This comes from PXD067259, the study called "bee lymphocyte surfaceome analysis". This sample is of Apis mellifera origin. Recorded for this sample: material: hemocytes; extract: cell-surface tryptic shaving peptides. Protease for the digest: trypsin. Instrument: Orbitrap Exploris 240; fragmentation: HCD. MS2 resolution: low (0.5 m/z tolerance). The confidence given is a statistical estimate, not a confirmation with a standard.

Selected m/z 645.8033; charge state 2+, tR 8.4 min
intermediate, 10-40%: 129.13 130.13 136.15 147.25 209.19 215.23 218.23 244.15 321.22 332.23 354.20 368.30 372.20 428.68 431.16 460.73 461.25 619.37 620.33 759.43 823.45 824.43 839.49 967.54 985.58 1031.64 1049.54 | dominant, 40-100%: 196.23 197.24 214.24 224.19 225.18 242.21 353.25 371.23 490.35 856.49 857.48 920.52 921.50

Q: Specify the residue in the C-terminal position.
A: Lysine [K].

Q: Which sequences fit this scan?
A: QLEPGM[Oxidation]EGTNAK, 0.99

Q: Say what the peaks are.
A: y1 at 147.25, y2 at 218.23, y3 at 332.23, y5 at 490.35, y6 at 619.37, y8 at 823.45, y9 at 920.52, y9²⁺ at 460.73, y10 at 1049.54, b2 at 242.21, b3 at 371.23, y1-H2O at 129.13, b2-H2O at 224.19, b3-H2O at 353.25, a2 at 214.24, b3 isotope at 372.20, y6 isotope at 620.33, y8 isotope at 824.43, y9 isotope at 921.50

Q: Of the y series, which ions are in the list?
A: y1, y2, y3, y5, y6, y8, y9 and y10.

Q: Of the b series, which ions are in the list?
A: b2 and b3.